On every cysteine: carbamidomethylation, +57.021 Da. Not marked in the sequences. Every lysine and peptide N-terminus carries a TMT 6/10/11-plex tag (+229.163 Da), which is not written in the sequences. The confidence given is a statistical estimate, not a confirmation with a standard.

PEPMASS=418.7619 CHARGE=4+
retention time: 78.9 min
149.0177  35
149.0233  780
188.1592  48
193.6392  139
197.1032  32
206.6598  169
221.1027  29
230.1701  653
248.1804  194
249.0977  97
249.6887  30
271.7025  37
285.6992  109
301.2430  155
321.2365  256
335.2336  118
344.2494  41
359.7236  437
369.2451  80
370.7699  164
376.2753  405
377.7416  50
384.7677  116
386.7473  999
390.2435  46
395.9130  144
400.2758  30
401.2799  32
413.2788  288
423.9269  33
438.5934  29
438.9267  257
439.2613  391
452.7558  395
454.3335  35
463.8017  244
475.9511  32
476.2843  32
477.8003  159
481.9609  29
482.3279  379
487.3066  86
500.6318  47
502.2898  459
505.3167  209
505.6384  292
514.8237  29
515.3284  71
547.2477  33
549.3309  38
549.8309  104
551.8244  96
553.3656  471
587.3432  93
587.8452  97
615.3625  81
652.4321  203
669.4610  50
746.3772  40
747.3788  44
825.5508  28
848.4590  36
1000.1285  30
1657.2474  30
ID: RIAVVGEGREK
P(correct): 99%
Could also be: none found
PTMs: only the fixed ones | Precursor mass error: -0.7 ppm | Matched intensity: 48% | Cleavages seen: 9 of 10 | Source protein: WD repeat-containing protein 1 (WDR1, O75083) | Protein positions: 116-126 | Taxon: Homo sapiens
Peak labels:
149.0177  35 <none>
149.0233  780 <none>
188.1592  48 <none>
193.6392  139 <b1++>
197.1032  32 <none>
206.6598  169 <none>
221.1027  29 <none>
230.1701  653 <tag ion>
248.1804  194 <none>
249.0977  97 <none>
249.6887  30 <none>
271.7025  37 <none>
285.6992  109 <b3++>
301.2430  155 <none>
321.2365  256 <none>
335.2336  118 <b4++>
344.2494  41 <none>
359.7236  437 <y4++>
369.2451  80 <none>
370.7699  164 <none>
376.2753  405 <y1+>
377.7416  50 <none>
384.7677  116 <b5++>
386.7473  999 <none>
390.2435  46 <none>
395.9130  144 <none>
400.2758  30 <none>
401.2799  32 <none>
413.2788  288 <b6++>
423.9269  33 <none>
438.5934  29 <none>
438.9267  257 <none>
439.2613  391 <none>
452.7558  395 <y6++>
454.3335  35 <none>
463.8017  244 <none>
475.9511  32 <none>
476.2843  32 <none>
477.8003  159 <b7++>
481.9609  29 <none>
482.3279  379 <b2-NH3+>
487.3066  86 <y2-H2O+>
500.6318  47 <none>
502.2898  459 <y7++>
505.3167  209 <y2+>
505.6384  292 <none>
514.8237  29 <none>
515.3284  71 <none>
547.2477  33 <none>
549.3309  38 <none>
549.8309  104 <none>
551.8244  96 <y8++>
553.3656  471 <b3-NH3+>
587.3432  93 <y9++>
587.8452  97 <y9++ M+1>
615.3625  81 <none>
652.4321  203 <b4-NH3+>
669.4610  50 <b4+>
746.3772  40 <none>
747.3788  44 <none>
825.5508  28 <b6+>
848.4590  36 <none>
1000.1285  30 <none>
1657.2474  30 <none>

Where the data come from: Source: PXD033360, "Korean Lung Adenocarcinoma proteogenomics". Source organism: Homo sapiens. Sample details: material: lung tissue; clinical group: never-smoker lung adenocarcinoma without EGFR or ALK alteration; extract: tryptic peptides, high-pH reversed-phase fraction, global proteome; fraction: 6. The protein sample was treated with trypsin for digestion. The instrument was Q Exactive, and the fragmentation method was HCD.